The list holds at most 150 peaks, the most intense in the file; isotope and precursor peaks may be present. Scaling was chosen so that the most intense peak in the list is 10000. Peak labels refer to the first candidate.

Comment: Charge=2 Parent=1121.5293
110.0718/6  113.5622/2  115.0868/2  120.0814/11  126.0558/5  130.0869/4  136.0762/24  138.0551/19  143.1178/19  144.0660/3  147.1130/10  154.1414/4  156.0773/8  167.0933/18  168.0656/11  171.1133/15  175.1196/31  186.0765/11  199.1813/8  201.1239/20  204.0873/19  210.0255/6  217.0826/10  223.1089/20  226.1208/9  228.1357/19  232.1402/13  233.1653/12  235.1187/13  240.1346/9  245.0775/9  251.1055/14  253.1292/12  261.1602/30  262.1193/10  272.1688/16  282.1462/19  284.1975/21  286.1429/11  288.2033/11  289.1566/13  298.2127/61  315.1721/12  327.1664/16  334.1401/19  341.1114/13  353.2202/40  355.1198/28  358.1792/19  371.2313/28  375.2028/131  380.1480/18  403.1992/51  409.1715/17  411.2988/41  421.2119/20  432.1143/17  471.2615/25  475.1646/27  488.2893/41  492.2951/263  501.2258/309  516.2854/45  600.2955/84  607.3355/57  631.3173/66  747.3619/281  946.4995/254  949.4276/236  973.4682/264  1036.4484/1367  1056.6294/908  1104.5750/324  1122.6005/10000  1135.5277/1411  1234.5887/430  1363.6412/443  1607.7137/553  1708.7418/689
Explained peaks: 110.0718 [imm H] | 120.0814 [imm F] | 130.0869 [y1-NH3] | 136.0762 [imm Y] | 143.1178 [a2] | 147.1130 [y1] | 171.1133 [b2] | 201.1239 [int(IS)] | 217.0826 [int(TD)] | 223.1089 [int(SY-CO)] | 245.0775 [int(DE)] | 251.1055 [int(SY)] | 284.1975 [b3] | 353.2202 [b4-H2O] | 355.1198 [int(H(cam)C(cam))] | 371.2313 [b4] | 380.1480 [int(YTD)] | 501.2258 [y3] | 516.2854 [b5-H2O] | 600.2955 [y4] | 747.3619 [y5] | 949.4276 [y7] | 1036.4484 [y8] | 1135.5277 [y9] | 1234.5887 [y10] | 1363.6412 [y11] | 1607.7137 [y13] | 1708.7418 [y14]
Likeliest peptide: GIISYTDEEVVSSDFVH(cam)C(cam)K
Probability: 0.70

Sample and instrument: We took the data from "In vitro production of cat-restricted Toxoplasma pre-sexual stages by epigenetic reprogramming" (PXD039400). The study's record names Homo sapiens and Toxoplasma gondii RH. Recorded for this sample: strain: RH AP2XII-1 mAID / AP2XI-2 mAID; material: infected human foreskin fibroblast cells; genotype: AP2XII-1 and AP2XI-2 conditional double knockdown (auxin-inducible degron); treatment: indole-3-acetic acid (AP2 depletion); time: 48 h; medium: DMEM with 10% fetal bovine serum. Protein digestion was performed with trypsin. Recorded on Q Exactive HF.